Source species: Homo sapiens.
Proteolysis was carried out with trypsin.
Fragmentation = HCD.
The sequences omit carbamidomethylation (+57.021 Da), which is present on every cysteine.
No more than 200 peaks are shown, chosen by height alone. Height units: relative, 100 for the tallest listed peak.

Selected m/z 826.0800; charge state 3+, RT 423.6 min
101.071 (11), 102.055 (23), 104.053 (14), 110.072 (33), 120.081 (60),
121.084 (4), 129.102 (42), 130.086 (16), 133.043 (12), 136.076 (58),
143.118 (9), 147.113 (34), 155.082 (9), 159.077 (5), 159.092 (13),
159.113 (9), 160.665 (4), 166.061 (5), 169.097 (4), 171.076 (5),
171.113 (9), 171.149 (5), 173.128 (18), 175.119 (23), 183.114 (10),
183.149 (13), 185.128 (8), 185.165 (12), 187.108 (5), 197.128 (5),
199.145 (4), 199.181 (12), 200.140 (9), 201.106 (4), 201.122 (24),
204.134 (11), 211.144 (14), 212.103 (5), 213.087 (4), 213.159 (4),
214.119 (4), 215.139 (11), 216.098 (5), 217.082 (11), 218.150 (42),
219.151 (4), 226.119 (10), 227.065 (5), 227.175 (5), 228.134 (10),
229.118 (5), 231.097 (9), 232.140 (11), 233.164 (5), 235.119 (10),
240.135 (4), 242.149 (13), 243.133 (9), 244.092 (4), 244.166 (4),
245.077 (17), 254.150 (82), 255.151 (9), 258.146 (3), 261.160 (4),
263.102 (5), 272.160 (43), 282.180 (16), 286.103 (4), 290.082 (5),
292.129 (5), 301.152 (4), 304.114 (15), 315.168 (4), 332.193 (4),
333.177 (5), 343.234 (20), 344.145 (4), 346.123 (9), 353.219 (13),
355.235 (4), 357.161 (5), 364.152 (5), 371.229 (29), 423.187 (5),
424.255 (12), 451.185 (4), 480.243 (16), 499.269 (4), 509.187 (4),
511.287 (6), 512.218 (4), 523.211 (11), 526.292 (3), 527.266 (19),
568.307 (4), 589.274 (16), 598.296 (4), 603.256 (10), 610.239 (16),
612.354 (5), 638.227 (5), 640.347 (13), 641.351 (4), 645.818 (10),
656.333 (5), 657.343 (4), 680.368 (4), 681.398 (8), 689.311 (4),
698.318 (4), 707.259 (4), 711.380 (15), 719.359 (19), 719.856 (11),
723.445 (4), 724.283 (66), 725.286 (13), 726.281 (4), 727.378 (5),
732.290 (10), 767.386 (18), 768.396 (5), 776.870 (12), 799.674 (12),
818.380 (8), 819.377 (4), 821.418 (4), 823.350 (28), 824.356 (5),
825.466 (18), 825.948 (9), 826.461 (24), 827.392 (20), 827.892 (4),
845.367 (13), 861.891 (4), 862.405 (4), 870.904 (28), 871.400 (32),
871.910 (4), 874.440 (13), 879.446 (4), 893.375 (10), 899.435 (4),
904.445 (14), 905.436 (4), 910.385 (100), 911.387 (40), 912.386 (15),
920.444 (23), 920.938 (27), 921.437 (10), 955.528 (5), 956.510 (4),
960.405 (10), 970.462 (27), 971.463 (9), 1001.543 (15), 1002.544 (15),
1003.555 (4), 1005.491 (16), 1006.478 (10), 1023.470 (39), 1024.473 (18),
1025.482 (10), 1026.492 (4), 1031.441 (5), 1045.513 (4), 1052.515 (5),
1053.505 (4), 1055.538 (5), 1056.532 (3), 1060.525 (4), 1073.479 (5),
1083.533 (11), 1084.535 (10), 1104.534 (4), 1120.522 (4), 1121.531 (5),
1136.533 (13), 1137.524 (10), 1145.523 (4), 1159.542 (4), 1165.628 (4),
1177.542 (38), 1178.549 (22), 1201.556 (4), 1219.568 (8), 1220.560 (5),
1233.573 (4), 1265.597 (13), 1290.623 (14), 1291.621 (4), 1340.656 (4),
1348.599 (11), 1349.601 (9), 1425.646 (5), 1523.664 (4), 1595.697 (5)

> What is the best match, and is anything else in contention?
ASIVPLAAASGLCELLSVNSCMGR (confidence 0.99)

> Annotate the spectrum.
mz,ion
102.055,immonium E
104.053,immonium M
133.043,immonium C(cam)
159.077,b2
175.119,y1
214.119,internal AAA
216.098,internal ASG
232.140,y2
240.135,internal SGL-H2O
244.166,a3
254.150,b3-H2O
255.151,b3-H2O M+1
258.146,internal SGL
272.160,b3
282.180,internal PLA
301.152,internal SVN
343.234,a4
353.219,b4-H2O
371.229,b4
424.255,internal PLAAA
511.287,internal PLAAAS
523.211,y4
610.239,y5
707.259,y6-NH3
723.445,b8
724.283,y6
725.286,y6 M+1
823.350,y7
824.356,y7 M+1
910.385,y8
911.387,y8 M+1
912.386,y8 M+2
1023.470,y9
1024.473,y9 M+1
1025.482,y9 M+2
1026.492,y9 M+3
1053.505,y20^2+
1265.597,y11

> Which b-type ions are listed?
b2, b3, b4 and b8.